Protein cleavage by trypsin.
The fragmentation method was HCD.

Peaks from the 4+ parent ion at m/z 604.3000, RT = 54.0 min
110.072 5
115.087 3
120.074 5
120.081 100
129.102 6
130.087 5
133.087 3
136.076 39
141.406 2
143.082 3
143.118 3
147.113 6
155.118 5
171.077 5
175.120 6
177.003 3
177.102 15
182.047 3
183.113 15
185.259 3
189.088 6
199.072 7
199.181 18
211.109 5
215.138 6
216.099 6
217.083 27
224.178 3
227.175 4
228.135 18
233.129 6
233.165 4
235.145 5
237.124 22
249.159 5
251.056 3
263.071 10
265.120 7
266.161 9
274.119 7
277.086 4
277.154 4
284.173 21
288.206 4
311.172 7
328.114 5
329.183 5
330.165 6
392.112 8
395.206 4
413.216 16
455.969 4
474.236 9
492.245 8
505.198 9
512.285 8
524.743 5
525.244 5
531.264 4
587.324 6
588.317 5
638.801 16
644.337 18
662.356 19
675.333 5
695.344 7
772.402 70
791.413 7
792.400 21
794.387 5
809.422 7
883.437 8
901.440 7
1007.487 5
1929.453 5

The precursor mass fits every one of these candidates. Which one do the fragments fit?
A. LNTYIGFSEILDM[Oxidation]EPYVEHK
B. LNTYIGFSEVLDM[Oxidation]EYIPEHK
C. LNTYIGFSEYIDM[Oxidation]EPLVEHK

A
Matched fragment ions of the b and y series: 14 for A, 9 for B and 10 for C.

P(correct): 90%
Fragment annotation:
y1: 147.113
y2: 284.173
y3: 413.216
y4: 512.285
y6: 772.402
y7: 901.440
y8^2: 524.743
y10^2: 638.801
y11^2: 695.344
b2: 228.135
b3: 329.183
b4: 492.245
b6: 662.356
b7: 809.422
y1-H2O: 129.102
y1-NH3: 130.087
y2-H2O: 266.161
y3-H2O: 395.206
y7-H2O: 883.437
b2-NH3: 211.109
b3-H2O: 311.172
b4-H2O: 474.236
b5-H2O: 587.324
b6-H2O: 644.337
b7-H2O: 791.413
b7-NH3: 792.400
b9-H2O: 1007.487
SE-CO internal: 189.088
SE-H2O internal: 199.072
IL-CO internal: 199.181
NT internal: 216.099
SE internal: 217.083
IL internal: 227.175
TY-CO internal: 237.124
YI-CO internal: 249.159
DM[Oxidation] internal: 263.071
TY internal: 265.120
M[Oxidation]E internal: 277.086
YI internal: 277.154
SEI internal: 330.165
DM[Oxidation]E internal: 392.112
LDM[Oxidation]E internal: 505.198
imm(H): 110.072
imm(F): 120.081
imm(Y): 136.076
y8^2 M+1: 525.244